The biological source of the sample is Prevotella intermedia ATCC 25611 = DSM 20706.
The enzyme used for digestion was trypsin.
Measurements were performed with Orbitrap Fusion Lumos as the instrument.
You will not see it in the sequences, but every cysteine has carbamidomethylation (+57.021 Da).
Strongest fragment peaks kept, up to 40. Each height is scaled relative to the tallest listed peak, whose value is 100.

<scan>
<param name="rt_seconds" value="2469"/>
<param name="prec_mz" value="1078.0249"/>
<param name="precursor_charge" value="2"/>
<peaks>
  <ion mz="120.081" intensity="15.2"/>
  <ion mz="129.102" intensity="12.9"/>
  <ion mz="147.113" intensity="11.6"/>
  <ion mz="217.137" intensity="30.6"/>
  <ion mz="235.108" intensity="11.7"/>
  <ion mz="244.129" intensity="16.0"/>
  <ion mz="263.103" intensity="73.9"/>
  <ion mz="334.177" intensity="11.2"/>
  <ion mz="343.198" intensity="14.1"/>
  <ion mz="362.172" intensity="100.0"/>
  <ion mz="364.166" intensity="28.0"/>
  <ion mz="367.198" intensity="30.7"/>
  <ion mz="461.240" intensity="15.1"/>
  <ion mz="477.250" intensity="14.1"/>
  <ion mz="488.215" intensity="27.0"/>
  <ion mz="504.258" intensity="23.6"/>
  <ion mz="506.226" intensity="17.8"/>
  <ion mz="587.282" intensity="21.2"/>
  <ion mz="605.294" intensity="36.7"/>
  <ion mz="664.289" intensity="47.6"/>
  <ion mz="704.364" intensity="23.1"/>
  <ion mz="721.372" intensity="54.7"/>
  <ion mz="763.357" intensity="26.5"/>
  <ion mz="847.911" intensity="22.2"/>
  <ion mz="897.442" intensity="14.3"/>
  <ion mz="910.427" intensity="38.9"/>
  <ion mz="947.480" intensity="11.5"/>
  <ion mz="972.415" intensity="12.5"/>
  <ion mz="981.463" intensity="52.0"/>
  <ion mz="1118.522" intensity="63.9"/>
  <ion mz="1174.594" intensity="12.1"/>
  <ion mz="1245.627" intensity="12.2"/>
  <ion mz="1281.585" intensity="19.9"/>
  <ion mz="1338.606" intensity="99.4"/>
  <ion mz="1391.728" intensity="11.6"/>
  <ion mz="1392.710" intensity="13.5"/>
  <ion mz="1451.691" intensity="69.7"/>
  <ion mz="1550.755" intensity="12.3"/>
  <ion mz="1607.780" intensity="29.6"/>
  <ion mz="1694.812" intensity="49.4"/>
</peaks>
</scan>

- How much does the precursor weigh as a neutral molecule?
  2154.035 Da, from (m/z − 1.00728) × 2.

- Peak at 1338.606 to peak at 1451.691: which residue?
  The spacing comes out at 113.085. That corresponds to leucine or isoleucine (L/I), residue mass 113.084.

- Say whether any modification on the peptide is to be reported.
  No modifications to list.

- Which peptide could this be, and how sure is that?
  1) FDVVSGVIGYHAFVCHGYK [99%]

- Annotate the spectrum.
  [(120.081, "imm(F)"), (129.102, "y1-H2O+"), (147.113, "y1+"), (235.108, "a2+"), (244.129, "internal VSG"), (263.103, "b2+"), (334.177, "a3+"), (343.198, "internal VVSG"), (362.172, "b3+"), (367.198, "y3+"), (461.240, "b4+"), (504.258, "y4+"), (587.282, "b6-H2O+"), (605.294, "b6+"), (664.289, "y5+"), (704.364, "b7+"), (763.357, "y6+"), (847.911, "y15++"), (897.442, "y16++"), (910.427, "y7+"), (981.463, "y8+"), (1118.522, "y9+"), (1174.594, "b11+"), (1245.627, "b12+"), (1281.585, "y10+"), (1338.606, "y11+"), (1392.710, "b13+"), (1451.691, "y12+"), (1550.755, "y13+"), (1607.780, "y14+"), (1694.812, "y15+")]

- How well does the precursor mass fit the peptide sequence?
  Theory gives m/z 1078.0251; the error is then -0.2 ppm.

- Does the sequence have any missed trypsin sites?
  Zero missed sites.